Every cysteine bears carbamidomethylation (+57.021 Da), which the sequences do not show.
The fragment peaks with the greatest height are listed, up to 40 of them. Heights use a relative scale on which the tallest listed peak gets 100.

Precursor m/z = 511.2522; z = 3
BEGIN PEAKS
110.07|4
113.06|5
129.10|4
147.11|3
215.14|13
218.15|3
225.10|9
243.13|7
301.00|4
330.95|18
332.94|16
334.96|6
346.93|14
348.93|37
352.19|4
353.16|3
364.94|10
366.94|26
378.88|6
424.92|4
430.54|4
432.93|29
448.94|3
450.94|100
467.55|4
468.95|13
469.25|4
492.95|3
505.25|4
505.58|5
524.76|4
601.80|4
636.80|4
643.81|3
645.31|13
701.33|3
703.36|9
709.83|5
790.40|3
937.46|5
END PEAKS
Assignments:
147.11	y1 +K
218.15	y2 +A
469.25	y4 +NH
703.36	y6 +PH
352.19	y6++
790.40	y7 +S
937.46	y8 +F
601.80	y10++ +HQ
645.31	y11++ +S
430.54	y11+++
709.83	y12++ +E
243.13	b2 +LE
129.10	y1-H2O
524.76	y9-NH3++
636.80	y11-NH3++
701.33	y12-NH3++
215.14	a2
505.25	parent-H2O+++
505.58	parent-NH3+++
353.16	internal SHQ
110.07	imm H
Proposed peptide: LESHQFSPHNHAK
Est. probability: 99%
Modified residues: none | Molecular formula: C67H98N22O20 | Explained intensity: 26% | Bonds covered: 9 of 12 | Measured neutral mass: 1530.735 Da

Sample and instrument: The sample was obtained from Homo sapiens. The fragmentation method was HCD.